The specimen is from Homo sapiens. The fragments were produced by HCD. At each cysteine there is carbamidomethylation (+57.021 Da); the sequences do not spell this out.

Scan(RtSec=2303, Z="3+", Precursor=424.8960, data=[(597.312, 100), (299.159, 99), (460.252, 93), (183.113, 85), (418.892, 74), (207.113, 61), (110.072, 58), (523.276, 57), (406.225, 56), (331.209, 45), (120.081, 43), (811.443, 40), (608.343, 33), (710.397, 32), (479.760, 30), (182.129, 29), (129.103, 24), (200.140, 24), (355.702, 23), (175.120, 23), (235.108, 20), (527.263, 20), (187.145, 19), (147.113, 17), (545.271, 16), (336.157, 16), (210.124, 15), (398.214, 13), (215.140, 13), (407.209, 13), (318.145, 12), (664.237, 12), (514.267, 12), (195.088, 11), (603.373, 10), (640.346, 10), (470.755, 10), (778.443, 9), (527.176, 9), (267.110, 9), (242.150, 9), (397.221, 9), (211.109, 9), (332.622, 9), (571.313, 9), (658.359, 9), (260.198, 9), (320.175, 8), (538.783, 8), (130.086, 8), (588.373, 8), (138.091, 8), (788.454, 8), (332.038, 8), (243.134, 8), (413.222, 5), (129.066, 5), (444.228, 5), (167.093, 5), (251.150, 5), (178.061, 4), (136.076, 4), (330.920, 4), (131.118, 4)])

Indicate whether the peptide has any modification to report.
No, none.

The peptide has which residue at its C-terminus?
Arginine, i.e. R.

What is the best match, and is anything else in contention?
QVSFTLHEGVR [99%]

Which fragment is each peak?
imm H = 110.072, imm F = 120.081, y1 = 175.120, internal TL-CO = 187.145, a2 = 200.140, internal SF-CO = 207.113, b2-H2O = 210.124, b2-NH3 = 211.109, internal TL = 215.140, internal SF = 235.108, internal LH = 251.150, internal HE = 267.110, y5++ = 299.159, internal SFT-H2O = 318.145, y8+++ = 320.175, y3 = 331.209, internal SFT = 336.157, y6++ = 355.702, y7-H2O++ = 397.221, b7-H2O++ = 398.214, y7++ = 406.225, prec-H2O+++ = 418.892, b4-H2O = 444.228, y4 = 460.252, y8-H2O++ = 470.755, y8++ = 479.760, y9-H2O++ = 514.267, y9++ = 523.276, b5-H2O = 545.271, y5 = 597.312, b6-H2O = 658.359, y6 = 710.397, y7 = 811.443